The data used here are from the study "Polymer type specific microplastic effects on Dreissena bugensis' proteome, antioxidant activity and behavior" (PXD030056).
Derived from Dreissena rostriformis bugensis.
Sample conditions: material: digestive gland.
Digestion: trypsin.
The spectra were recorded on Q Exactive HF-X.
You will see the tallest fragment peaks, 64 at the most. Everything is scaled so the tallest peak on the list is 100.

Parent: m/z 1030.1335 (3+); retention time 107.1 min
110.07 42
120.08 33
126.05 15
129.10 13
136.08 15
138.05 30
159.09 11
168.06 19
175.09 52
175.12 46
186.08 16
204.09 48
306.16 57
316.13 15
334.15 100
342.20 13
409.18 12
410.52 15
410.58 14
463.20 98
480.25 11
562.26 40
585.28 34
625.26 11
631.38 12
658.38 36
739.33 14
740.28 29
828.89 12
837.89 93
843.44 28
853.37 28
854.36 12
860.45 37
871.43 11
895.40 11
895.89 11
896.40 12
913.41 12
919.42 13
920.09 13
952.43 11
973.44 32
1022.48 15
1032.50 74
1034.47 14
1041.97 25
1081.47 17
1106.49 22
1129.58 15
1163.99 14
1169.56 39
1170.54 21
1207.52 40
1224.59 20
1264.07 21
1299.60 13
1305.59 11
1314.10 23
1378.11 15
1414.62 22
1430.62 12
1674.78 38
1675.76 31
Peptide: FWEVISDEHGVDPTGSYHGDSDLQLER (confident, 99%)
Chemical formula: C135H194N36O48 | Error: -1.9 ppm | Intensity explained: 63% | Cleavages seen: 15 of 26 | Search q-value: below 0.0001 | Neutral mass: 3087.379 Da
What each peak is: 110.07 -> Imm-H, 120.08 -> Imm-F, 136.08 -> Imm-Y, 159.09 -> Imm-W, 175.12 -> y1+, 306.16 -> a2+, 316.13 -> internal-WE, 334.15 -> b2+, 342.20 -> internal-EVI, 409.18 -> internal-HGVD, 463.20 -> b3+, 562.26 -> b4+, 585.28 -> y10++, 658.38 -> y5+, 828.89 -> y15-H2O++, 837.89 -> y15++, 860.45 -> y7+, 895.40 -> y16++, 973.44 -> y18++, 1032.50 -> y9+, 1041.97 -> y19++, 1106.49 -> y20++, 1163.99 -> y21++, 1169.56 -> y10+, 1207.52 -> y22++, 1264.07 -> y23++, 1299.60 -> b11+, 1378.11 -> y25++, 1414.62 -> b12+, 1674.78 -> y15+